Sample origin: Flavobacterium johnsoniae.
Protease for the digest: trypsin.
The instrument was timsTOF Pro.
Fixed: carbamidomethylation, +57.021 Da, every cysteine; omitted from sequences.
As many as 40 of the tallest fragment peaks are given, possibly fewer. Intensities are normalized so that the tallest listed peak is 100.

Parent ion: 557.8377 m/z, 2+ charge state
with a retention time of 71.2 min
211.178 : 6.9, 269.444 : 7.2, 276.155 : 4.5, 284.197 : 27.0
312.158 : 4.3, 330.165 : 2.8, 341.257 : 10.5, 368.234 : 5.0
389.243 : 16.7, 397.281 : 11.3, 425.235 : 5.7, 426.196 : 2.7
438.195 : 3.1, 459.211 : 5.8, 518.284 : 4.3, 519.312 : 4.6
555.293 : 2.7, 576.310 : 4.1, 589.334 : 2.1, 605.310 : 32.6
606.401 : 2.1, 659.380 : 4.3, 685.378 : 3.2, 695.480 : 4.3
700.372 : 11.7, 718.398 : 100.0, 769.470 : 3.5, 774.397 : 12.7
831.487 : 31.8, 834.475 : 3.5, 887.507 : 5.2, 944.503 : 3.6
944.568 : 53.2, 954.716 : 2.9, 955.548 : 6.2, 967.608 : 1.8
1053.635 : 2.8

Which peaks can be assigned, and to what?
276.155  y2
284.197  b3
312.158  int. ISE-18
330.165  int. ISE
389.243  y3
397.281  b4
459.211  int. SELE
518.284  y4
605.310  y5
718.398  y6
831.487  y7
944.568  y8

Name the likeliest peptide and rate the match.
AVLIISELEK [firm]

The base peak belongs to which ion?
The annotation at m/z 718.398 is y6, which stands for the last 6 residues (ISELEK), charge 1+.

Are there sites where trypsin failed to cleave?
None were missed.

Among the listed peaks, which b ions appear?
b3 and b4.

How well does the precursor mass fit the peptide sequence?
Computed m/z 557.8395, giving -3.3 ppm error.